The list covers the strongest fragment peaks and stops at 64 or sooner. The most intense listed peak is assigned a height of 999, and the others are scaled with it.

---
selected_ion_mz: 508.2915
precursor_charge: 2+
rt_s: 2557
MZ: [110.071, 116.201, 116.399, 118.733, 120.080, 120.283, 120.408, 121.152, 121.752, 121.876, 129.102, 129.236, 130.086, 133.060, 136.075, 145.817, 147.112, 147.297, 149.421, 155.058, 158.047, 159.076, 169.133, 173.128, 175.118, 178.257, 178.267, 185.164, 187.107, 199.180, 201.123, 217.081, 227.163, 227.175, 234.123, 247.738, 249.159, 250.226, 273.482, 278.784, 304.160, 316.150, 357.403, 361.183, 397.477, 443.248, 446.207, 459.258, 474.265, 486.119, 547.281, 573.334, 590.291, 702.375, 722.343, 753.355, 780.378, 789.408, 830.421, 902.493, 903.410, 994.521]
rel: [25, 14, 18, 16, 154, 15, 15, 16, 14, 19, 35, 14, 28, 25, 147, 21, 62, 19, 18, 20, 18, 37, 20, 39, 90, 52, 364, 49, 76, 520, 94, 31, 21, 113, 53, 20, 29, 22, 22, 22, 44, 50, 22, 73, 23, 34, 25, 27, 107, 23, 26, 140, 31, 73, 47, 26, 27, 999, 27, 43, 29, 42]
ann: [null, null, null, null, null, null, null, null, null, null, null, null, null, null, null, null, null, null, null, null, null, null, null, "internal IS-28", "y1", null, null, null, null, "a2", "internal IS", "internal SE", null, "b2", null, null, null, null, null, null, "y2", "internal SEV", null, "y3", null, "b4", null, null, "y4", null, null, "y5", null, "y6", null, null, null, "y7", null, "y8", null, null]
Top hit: LISEVIGER
Confidence in the match: near certain, 99%
Theoretical neutral mass: 1014.5710 Da; Precursor mass error: -2.5 ppm; Explained intensity: 57%; Bonds covered: 8 of 8; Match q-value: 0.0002; Measured neutral mass: 1014.568 Da; Order taken from the database: none

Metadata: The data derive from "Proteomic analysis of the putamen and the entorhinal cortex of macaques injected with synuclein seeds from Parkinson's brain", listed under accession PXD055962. The sample: organism: Papio (baboon). The peptides result from digestion with trypsin. Mass spectrometer Orbitrap Fusion Lumos, fragmentation HCD.